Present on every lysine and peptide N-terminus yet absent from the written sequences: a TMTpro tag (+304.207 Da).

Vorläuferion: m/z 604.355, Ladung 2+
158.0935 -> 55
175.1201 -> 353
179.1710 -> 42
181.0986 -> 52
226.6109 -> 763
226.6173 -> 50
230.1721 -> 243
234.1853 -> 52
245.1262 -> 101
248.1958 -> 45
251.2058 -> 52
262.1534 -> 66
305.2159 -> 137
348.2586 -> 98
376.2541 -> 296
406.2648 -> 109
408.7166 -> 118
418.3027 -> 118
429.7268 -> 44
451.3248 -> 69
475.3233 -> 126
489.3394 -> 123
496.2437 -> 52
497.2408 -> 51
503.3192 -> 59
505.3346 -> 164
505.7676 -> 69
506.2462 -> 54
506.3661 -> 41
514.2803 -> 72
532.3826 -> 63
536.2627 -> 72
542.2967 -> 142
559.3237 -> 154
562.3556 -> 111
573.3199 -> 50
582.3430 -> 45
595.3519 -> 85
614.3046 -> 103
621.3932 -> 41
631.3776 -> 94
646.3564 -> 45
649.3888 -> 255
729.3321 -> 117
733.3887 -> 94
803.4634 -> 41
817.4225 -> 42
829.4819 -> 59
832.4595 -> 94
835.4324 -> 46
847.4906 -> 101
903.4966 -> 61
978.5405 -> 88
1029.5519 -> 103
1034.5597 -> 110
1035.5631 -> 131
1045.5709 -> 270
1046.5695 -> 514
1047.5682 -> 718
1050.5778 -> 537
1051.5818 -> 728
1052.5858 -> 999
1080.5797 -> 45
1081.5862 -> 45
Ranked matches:
* AVSSPTVSR [0.99]
Modified residues: only the fixed ones
Molecular formula: C45[13C]7H91N13[15N]2O17
Theoretical neutral mass: 1206.6893 Da
Matched intensity: 25%
Cleavages seen: 7 of 8
Protein match: Tubulin polymerization-promoting protein (Tppp, Q7TQD2)
Residues: 156-164
Taxon: Mus musculus
Residues the ladder does not order: P5-T6
Peak labels:
| m/z | ion |
|---|---|
| 158.09 | y1-NH3 |
| 175.12 | y1 |
| 245.13 | y2-NH3 |
| 262.15 | y2 |
| 305.22 | cleaved tag |
| 348.26 | a1 |
| 376.25 | b1 |
| 475.32 | b2 |
| 542.30 | y5-NH3 |
| 559.32 | y5 |
| 562.36 | b3 |
| 595.35 | p-H2O²⁺ |
| 621.39 | a4 |
| 631.38 | b4-H2O |
| 646.36 | y6 |
| 649.39 | b4 |
| 733.39 | y7 |
| 829.48 | b6-H2O |
| 832.46 | y8 |
| 847.49 | b6 |

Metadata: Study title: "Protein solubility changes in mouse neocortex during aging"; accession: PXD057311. Sample organism: Mus musculus. Sample conditions: run type: fraction series; material: neocortex; fraction: basic pH fraction 54. The protease here was trypsin. Spectra were recorded on Orbitrap Exploris 480 using HCD fragmentation.